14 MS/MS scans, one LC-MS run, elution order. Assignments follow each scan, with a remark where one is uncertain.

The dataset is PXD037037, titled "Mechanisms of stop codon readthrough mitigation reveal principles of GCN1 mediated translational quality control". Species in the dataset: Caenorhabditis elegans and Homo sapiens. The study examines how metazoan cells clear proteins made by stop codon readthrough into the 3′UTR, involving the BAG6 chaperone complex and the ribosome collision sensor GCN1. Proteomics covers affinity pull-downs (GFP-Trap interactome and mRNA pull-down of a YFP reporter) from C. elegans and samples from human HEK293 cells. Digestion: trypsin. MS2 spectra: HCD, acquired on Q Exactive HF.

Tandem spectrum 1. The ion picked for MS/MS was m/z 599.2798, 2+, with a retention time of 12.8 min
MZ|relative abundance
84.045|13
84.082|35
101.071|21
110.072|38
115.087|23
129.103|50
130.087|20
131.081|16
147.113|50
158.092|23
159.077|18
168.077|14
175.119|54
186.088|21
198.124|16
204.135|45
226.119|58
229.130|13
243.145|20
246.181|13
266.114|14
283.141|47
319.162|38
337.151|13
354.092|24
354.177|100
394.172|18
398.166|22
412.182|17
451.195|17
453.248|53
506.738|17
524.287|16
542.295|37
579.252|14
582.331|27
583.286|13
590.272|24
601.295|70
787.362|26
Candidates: {"QGPQGEPGQN[Deamidated]GK": "99%"}
Explained intensity: 59%
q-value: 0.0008
Observed mass: 1196.545 Da
Residues whose order the peaks leave open: Q1-G2, G5-E6, P7-Q9
Fragment ions: 601.295 y6; 226.119 int(PQ); 129.103 y1-H2O; 147.113 y1; 283.141 b3; 204.135 y2; 319.162 y3; 84.082 imm(K-NH3); 787.362 y8; 590.272 precursor-H2O 2+; 158.092 a2; 398.166 int(PGQN[Deamidated]); 186.088 b2; 101.071 a1; 130.087 y1-NH3; 394.172 b4-NH3; 451.195 b5-NH3; 412.182 int(PQGE); 506.738 y10 2+; 198.124 int(PQ-CO); 579.252 b6-H2O; 266.114 b3-NH3; 168.077 b2-H2O; 84.045 imm(E-H2O)

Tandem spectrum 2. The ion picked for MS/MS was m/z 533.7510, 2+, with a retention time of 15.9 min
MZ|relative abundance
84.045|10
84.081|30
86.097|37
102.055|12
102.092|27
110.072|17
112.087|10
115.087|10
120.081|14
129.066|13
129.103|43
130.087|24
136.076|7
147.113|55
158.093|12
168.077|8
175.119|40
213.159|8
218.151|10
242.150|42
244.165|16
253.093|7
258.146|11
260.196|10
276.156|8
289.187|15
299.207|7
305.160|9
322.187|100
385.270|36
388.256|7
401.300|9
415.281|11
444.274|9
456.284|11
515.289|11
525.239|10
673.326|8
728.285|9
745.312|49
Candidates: {"RN[Deamidated]QTEDFR": "25%", "RNQ[Deamidated]TEDFR": "10%"}
The doubt is over which residue is modified.
Observed mass: 1065.487 Da
Fragment ions (top candidate): 322.187 y2; 745.312 b6; 175.119 y1; 120.081 imm(F); 102.055 imm(E); 158.093 y1-NH3; 525.239 precursor-NH3 2+; 84.045 imm(E-H2O); 112.087 imm(R-NH3); 305.160 y2-NH3; 728.285 b6-NH3

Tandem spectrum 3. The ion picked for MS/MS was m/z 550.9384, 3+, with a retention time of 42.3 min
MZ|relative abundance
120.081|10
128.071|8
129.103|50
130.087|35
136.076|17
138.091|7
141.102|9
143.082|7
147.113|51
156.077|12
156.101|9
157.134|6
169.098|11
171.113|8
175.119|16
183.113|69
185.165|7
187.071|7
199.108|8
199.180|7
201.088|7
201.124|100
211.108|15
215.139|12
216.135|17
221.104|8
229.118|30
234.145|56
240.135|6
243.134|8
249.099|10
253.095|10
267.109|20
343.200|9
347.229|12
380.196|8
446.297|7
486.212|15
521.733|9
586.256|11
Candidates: {"EVLEHEH[Oxidation]DAEVISK": "20%", "EVLEH[Oxidation]EHDAEVISK": "20%"}
The doubt is over which residue is modified.
Observed mass: 1649.793 Da
Fragment ions (top candidate): 201.124 a2; 234.145 y2; 147.113 y1; 129.103 y1-H2O; 130.087 y1-NH3; 229.118 b2; 267.109 int(EH); 216.135 y2-H2O; 211.108 b2-H2O; 347.229 y3; 215.139 y4-NH3 2+; 249.099 int(EH-H2O); 243.134 int(LE); 380.196 int(LEH); 187.071 int(DA); 201.088 int(AE); 446.297 y4

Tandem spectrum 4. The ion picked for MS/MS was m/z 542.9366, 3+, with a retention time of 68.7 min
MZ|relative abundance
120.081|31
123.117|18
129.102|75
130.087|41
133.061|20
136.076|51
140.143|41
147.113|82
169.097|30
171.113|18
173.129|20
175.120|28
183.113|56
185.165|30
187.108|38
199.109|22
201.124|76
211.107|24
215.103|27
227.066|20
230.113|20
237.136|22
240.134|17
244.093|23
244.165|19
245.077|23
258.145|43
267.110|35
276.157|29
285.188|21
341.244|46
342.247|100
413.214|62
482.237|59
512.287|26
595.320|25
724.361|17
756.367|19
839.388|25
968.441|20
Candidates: unassigned
Observed mass: 1625.788 Da

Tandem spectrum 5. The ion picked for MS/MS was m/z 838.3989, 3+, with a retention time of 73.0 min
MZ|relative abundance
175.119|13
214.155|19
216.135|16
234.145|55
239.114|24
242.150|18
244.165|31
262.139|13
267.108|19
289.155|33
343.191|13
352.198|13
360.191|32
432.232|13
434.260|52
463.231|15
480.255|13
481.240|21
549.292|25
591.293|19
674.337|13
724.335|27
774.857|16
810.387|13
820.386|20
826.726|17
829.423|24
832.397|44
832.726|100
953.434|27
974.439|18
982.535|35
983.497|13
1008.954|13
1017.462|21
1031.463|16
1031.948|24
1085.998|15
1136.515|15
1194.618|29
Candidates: {"QLTHQLEDAEERADQAEN[Deamidated]SLSK": "90%"}
Explained intensity: 63%
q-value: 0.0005
Observed mass: 2512.175 Da
Residues whose order the peaks leave open: Q1-L2, L6-D8, A9-E17, S19-L20, S21-K22
Fragment ions: 832.726 precursor-NH3 3+; 234.145 y2; 434.260 y4; 832.397 precursor-H2O 3+; 953.434 y17 2+; 724.335 y19 3+; 549.292 y5; 1031.948 b18-NH3 2+; 239.114 int(TH); 1017.462 y18 2+; 214.155 a2; 591.293 b5-NH3; 974.439 y9-H2O; 242.150 b2; 216.135 y2-H2O; 774.857 y14 2+; 1031.463 b18-H2O 2+; 1136.515 y20 2+; 1085.998 y19 2+; 463.231 b4-NH3; 1008.954 y18-NH3 2+; 480.255 b4; 352.198 b6-H2O 2+

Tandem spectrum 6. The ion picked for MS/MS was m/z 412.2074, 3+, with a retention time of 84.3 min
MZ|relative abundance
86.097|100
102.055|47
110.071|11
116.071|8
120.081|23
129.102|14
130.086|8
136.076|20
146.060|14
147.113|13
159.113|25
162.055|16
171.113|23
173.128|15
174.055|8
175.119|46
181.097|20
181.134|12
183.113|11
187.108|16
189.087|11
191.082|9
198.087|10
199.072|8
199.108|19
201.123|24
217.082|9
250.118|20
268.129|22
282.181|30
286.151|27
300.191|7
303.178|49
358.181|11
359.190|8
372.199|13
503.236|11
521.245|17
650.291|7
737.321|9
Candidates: {"LSVPTSEW[Dioxidation]QR": "90%"}
Explained intensity: 69%
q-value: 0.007
Observed mass: 1233.600 Da
Residues whose order the peaks leave open: L1-S2, P4-T5
Fragment ions: 86.097 imm(L/I); 303.178 y2; 102.055 imm(E); 175.119 y1; 282.181 b3-H2O; 286.151 y2-NH3; 159.113 int(SV-CO); 201.123 b2; 171.113 int(PT-CO); 181.097 int(PT-H2O); 199.108 int(PT); 521.245 y3; 187.108 int(SV); 173.128 a2; 189.087 int(TS); 183.113 b2-H2O; 503.236 y3-H2O; 217.082 int(SE); 737.321 y5; 199.072 int(SE-H2O); 650.291 y4; 300.191 b3

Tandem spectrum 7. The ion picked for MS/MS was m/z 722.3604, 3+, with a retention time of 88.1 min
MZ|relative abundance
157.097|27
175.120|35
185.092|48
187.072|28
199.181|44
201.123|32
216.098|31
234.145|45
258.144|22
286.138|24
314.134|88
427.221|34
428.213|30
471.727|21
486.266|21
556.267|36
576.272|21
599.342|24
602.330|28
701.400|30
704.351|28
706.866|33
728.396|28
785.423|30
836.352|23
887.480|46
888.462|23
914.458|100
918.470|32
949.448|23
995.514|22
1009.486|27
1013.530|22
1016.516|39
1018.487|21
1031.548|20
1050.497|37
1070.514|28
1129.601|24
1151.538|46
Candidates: {"RISELEGEVTTLQ[Deamidated]REC[Carbamidomethyl]DK at M+1": "60%"}
Observed mass: 2164.059 Da (M+1 peak)
Fragment ions: 914.458 b8; 1151.538 y9; 1050.497 y8; 785.423 b7; 728.396 b6; 1009.486 b17 2+; 286.138 int(GEV); 599.342 b5; 949.448 y7; 836.352 y6; 1013.530 b9; 995.514 b9-H2O; 486.266 b4; 576.272 y9 2+

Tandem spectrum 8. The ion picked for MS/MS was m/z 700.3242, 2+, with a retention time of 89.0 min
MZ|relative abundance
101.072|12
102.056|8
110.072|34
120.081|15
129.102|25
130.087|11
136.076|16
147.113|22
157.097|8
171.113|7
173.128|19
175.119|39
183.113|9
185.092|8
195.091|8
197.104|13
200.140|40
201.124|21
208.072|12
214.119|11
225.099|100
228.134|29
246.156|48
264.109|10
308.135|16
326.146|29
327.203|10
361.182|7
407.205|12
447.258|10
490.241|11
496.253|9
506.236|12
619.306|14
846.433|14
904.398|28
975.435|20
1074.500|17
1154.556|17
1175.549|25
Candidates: {"SHTVAPWDW[Oxidation]ER": "30%", "SHTVAPW[Oxidation]DWER": "30%", "SHTVAP[Oxidation]WDWER": "10%"}
The doubt is over which residue is modified.
Observed mass: 1398.634 Da
Fragment ions (top candidate): 225.099 b2; 175.119 y1; 110.072 imm(H); 326.146 b3; 904.398 y6; 1175.549 y9; 201.124 int(TV); 975.435 y7; 173.128 int(TV-CO); 1074.500 y8; 308.135 b3-H2O; 197.104 a2; 506.236 y3; 407.205 b4-H2O; 183.113 int(TV-H2O); 496.253 b5; 102.056 imm(E); 171.113 int(VA)

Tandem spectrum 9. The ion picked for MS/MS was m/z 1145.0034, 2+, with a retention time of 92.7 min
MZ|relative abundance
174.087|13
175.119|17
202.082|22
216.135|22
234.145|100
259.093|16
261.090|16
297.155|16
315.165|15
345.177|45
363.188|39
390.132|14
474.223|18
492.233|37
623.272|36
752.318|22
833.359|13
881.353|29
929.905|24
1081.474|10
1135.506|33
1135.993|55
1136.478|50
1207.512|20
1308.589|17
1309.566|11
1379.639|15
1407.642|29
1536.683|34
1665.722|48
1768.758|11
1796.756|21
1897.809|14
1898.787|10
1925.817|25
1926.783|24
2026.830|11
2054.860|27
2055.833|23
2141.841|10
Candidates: {"NSIDESERFETVEEMEESK at M+1": "99%"}
Explained intensity: 84%
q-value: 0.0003
Observed mass: 2287.992 Da (M+1 peak)
Residues whose order the peaks leave open: N1-S2, E5-E10
Fragment ions: 234.145 y2; 1135.993 precursor-NH3 2+; 1665.722 b14; 345.177 y3-H2O; 363.188 y3; 492.233 y4; 623.272 y5; 1536.683 b13; 1135.506 precursor-H2O 2+; 1407.642 b12; 881.353 y7; 2054.860 b17; 1925.817 b16; 929.905 y15 2+; 202.082 b2; 216.135 y2-H2O; 752.318 y6; 1796.756 b15; 1207.512 b10; 474.223 y4-H2O; 1308.589 b11; 259.093 int(EE); 297.155 b3-H2O; 261.090 int(EM); 315.165 b3; 1379.639 a12; 390.132 int(EEM); 1897.809 a16; 833.359 b14 2+; 174.087 a2; 1081.474 y9; 2141.841 b18

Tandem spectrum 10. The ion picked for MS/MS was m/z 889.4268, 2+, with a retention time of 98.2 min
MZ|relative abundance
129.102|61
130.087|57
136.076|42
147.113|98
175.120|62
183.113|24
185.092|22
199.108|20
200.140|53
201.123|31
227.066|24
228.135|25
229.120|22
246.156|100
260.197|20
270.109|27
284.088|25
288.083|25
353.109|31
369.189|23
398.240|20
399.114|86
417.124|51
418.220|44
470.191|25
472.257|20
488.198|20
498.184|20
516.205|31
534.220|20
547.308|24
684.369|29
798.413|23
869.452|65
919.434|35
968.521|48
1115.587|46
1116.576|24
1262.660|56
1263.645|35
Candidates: {"EN[Deamidated]GDVFFVANHEGTIK": "95%"}
Explained intensity: 50%
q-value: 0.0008
Observed mass: 1776.839 Da
Residues whose order the peaks leave open: E1-D4, E12-T14
Fragment ions: 147.113 y1; 399.114 b4-H2O; 869.452 y8; 129.102 y1-H2O; 130.087 y1-NH3; 1262.660 y11; 417.124 b4; 968.521 y9; 1115.587 y10; 684.369 y6; 284.088 b3-H2O; 288.083 int(N[Deamidated]GD); 547.308 y5; 227.066 b2-H2O; 798.413 y7; 498.184 b5-H2O; 260.197 y2

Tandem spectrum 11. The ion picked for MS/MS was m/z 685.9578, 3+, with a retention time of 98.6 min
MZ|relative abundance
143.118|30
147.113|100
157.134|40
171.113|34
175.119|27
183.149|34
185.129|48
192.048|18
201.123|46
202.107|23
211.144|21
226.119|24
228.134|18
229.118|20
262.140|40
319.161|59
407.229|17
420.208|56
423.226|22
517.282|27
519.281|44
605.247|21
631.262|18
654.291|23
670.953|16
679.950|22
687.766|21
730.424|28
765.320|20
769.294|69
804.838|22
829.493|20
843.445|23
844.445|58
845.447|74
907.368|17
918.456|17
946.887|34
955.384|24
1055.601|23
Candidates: {"SADNRYSQSNYN[Deamidated]YDSNR at M+1": "15%", "SADNRYSQSN[Deamidated]YNYDSNR at M+1": "10%", "SADN[Deamidated]RYSQSNYNYDSNR at M+1": "10%"}
Observed mass: 2054.852 Da (M+1 peak)
Fragment ions (top candidate): 175.119 y1; 654.291 y5; 679.950 precursor-NH3 3+; 631.262 y10 2+

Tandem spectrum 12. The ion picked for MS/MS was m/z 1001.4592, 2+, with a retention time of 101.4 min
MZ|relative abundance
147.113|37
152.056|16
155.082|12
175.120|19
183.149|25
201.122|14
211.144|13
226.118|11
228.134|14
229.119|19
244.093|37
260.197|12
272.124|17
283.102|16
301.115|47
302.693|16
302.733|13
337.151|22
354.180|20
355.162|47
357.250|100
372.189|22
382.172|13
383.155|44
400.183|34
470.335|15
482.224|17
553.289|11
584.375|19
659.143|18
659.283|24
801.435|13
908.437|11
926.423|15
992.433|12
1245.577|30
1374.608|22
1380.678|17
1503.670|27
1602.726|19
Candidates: {"QN[Deamidated]GVVEEGNEMDDNIPLK": "99%"}
Explained intensity: 67%
Observed mass: 2000.904 Da
Residues whose order the peaks leave open: Q1-N2, G8-D13
Fragment ions: 357.250 y3; 301.115 b3; 383.155 b4-NH3; 244.093 b2; 147.113 y1; 400.183 b4; 1245.577 y11; 1503.670 y13; 183.149 int(IP-CO); 372.189 a4; 1374.608 y12; 1602.726 y14; 229.119 int(VE); 584.375 y5; 272.124 int(N[Deamidated]GV); 482.224 b5-NH3; 283.102 b3-H2O; 470.335 y4; 201.122 int(VE-CO); 228.134 int(NI); 382.172 b4-H2O; 211.144 int(IP); 260.197 y2

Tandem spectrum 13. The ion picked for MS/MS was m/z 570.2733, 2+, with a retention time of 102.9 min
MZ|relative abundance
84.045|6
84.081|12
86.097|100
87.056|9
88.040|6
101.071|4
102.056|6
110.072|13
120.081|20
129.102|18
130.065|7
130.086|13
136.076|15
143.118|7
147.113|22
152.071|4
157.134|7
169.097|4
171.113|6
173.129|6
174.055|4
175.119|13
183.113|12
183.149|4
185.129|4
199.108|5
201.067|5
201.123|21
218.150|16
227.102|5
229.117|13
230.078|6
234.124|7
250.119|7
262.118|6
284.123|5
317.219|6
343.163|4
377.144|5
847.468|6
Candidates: {"LDNFDW[Dioxidation]VAK": "85%"}
Explained intensity: 68%
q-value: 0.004
Observed mass: 1138.532 Da
Residues whose order the peaks leave open: L1-D2, F4-W6
Fragment ions: 86.097 imm(L/I); 147.113 y1; 201.123 a2; 120.081 imm(F); 129.102 y1-H2O; 218.150 y2; 130.086 y1-NH3; 229.117 b2; 84.081 imm(K-NH3); 87.056 imm(N); 143.118 int(VA-CO); 234.124 int(NF-CO); 317.219 y3; 171.113 int(VA); 230.078 int(DN); 88.040 imm(D); 262.118 int(NF); 377.144 int(DNF); 343.163 b3

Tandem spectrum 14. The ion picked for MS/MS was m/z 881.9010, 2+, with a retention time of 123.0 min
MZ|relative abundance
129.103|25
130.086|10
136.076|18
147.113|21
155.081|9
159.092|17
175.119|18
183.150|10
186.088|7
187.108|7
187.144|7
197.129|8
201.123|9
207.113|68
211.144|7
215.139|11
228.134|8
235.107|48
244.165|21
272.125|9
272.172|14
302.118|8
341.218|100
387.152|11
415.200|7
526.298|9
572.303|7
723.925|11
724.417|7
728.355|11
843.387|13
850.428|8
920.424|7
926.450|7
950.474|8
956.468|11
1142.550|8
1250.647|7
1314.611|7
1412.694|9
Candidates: {"SFVN[Deamidated]GDWLDSDGQPPK": "95%"}
Explained intensity: 67%
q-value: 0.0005
Observed mass: 1761.787 Da
Residues whose order the peaks leave open: S1-F2, V3-D6, S10-D11, G12-Q13
Fragment ions: 341.218 y3; 207.113 a2; 235.107 b2; 129.103 y1-H2O; 244.165 y2; 147.113 y1; 159.092 imm(W); 843.387 y8; 956.468 y9; 387.152 int(VN[Deamidated]GD); 728.355 y7; 130.086 y1-NH3; 526.298 y5; 272.125 int(VN[Deamidated]G); 1142.550 y10; 186.088 int(GQ); 920.424 b8; 415.200 int(DWL)